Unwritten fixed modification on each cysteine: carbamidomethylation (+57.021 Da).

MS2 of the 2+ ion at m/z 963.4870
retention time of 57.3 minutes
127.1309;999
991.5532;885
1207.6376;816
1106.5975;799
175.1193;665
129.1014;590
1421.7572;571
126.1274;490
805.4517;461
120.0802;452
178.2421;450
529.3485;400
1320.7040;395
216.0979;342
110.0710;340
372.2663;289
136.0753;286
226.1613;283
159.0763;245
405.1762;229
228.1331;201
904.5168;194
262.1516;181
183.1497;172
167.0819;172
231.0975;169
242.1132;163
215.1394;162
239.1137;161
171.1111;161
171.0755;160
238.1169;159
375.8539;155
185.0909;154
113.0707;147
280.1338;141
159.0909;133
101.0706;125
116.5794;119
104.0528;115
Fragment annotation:
  175.1193 y1
  529.3485 y4
  805.4517 y6
  904.5168 y7
  991.5532 y8
  1106.5975 y9
  1207.6376 y10
  1320.7040 y11
  1421.7572 y12
  159.0763 b2
  242.1132 b3-H2O
  215.1394 internal TL
  216.0979 internal TGG
  405.1762 internal FEQ
  101.0706 Imm-Q
  104.0528 Imm-M
  120.0802 Imm-F
Peptide candidates:
1) ASTGGMTLTDSVFEQLLR | near certain
Mods: none
Mass error: +1.6 ppm
Intensity explained: 53%
Bond coverage: 10 of 17
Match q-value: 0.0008
Precursor neutral mass: 1924.959 Da

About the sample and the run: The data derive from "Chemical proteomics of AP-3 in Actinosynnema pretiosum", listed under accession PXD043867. The sample was prepared from Actinosynnema pretiosum. Mycelial lysate incubated with probe, UV 365 nm crosslinking, click to biotin-azide, streptavidin enrichment, on-bead trypsin digestion, TMT 126 (dead-YNE) / 127 (QG-YNE) labelling; nanoLC PepMap C18, Orbitrap Fusion Lumos. Sample conditions: strain: ATCC 31280; material: mycelium cell lysate; genotype: wild type; extract: photoaffinity probe pull-down, streptavidin enrichment; tmt mix: dead-YNE control probe (126) and QG-YNE AP-3 probe (127). The proteins had been digested by trypsin. MS/MS on Orbitrap Fusion Lumos, fragmentation by HCD.